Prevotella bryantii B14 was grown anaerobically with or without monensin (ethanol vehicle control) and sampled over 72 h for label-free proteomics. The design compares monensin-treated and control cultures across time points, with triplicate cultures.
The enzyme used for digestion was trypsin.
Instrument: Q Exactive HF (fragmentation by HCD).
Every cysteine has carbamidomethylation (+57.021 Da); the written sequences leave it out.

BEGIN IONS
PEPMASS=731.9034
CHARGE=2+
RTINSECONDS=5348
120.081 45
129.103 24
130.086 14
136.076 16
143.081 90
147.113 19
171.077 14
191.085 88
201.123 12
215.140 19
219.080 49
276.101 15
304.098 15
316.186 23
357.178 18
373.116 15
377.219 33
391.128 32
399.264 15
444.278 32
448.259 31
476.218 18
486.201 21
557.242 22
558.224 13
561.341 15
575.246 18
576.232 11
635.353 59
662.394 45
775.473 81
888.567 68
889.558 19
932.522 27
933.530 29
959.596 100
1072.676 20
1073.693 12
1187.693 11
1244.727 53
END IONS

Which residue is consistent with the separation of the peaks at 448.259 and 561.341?
The difference is 113.082, which corresponds to leucine or isoleucine (L/I), residue mass 113.084.

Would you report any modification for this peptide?
The answer is no.

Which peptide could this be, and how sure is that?
#1 SMGDLAILTLAMVK | 99%

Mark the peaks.
129.103 is y1-H2O; 130.086 is y1-NH3; 147.113 is y1; 191.085 is a2; 215.140 is int(LT); 219.080 is b2; 276.101 is b3; 304.098 is int(MGD); 357.178 is int(GDLA); 373.116 is b4-H2O; 377.219 is y3; 391.128 is b4; 448.259 is y4; 486.201 is b5-H2O; 557.242 is b6-H2O; 561.341 is y5; 575.246 is b6; 662.394 is y6; 775.473 is y7; 888.567 is y8; 959.596 is y9; 1072.676 is y10; 1187.693 is y11; 1244.727 is y12

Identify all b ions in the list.
b2, b3, b4 and b6.

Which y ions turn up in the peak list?
y1, y3, y4, y5, y6, y7, y8, y9, y10, y11 and y12.

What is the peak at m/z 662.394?
m/z 662.394 is identified as y6, representing the last 6 residues (TLAMVK), charge 1+.